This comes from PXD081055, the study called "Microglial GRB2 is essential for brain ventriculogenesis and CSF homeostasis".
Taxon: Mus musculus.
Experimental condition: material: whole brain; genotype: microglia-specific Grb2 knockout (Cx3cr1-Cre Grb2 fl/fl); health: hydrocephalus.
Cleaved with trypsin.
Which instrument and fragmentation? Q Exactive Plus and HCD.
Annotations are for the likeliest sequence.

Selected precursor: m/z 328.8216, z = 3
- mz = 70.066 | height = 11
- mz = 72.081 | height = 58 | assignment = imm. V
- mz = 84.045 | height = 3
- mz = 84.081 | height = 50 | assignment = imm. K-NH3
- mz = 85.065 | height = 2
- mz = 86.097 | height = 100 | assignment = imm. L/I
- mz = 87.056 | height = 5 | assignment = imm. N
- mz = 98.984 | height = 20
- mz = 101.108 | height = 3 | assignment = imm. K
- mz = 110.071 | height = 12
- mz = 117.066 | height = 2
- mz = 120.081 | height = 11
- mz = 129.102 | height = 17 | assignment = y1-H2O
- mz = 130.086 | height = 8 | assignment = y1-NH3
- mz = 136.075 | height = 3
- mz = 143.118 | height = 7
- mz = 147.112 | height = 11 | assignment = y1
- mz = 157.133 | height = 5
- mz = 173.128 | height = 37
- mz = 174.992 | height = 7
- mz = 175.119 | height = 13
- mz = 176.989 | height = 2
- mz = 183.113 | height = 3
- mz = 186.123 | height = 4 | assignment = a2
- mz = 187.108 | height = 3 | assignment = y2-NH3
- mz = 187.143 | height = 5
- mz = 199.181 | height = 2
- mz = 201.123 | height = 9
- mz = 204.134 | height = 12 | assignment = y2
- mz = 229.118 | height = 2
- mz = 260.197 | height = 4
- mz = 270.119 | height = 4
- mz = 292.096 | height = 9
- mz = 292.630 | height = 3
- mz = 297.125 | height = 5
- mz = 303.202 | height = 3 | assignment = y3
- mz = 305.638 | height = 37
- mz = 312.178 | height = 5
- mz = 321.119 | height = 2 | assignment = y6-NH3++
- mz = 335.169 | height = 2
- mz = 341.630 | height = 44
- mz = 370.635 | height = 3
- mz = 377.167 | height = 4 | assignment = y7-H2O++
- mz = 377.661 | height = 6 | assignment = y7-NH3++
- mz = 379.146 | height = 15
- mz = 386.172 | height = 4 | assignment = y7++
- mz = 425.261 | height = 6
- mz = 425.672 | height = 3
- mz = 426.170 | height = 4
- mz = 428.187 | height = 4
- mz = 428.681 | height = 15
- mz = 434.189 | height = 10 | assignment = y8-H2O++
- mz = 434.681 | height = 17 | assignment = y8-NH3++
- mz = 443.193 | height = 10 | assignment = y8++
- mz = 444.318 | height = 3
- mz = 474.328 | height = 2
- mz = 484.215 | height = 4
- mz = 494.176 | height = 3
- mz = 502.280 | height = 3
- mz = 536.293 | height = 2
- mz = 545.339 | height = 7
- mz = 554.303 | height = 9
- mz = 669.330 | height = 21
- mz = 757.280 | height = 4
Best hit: VNLAMDVGK with a calcium ion in place of two protons (+37.947 Da) (unlocalised)
Match confidence: high, 90%
From protein: Pyruvate kinase PKM (Pkm, P52480)